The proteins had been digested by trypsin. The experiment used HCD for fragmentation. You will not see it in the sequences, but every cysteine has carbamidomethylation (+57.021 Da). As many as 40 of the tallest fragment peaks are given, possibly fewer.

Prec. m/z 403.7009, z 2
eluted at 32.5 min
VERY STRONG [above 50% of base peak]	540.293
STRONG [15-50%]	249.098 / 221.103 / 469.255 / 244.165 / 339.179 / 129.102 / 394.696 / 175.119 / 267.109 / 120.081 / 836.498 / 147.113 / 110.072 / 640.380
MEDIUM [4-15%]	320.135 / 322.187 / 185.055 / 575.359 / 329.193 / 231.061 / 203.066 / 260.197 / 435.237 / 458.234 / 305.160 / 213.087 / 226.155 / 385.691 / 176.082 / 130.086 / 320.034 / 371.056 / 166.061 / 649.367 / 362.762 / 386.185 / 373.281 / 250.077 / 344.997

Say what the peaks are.
- 110.072: imm H
- 120.081: imm F
- 175.119: y1
- 249.098: b2-H2O
- 267.109: b2
- 305.160: y2-NH3
- 320.135: b3-H2O
- 322.187: y2
- 339.179: y5^2
- 394.696: precursor-H2O^2
- 469.255: y3
- 540.293: y4

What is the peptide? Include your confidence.
EHAFFR
Confidence: 99%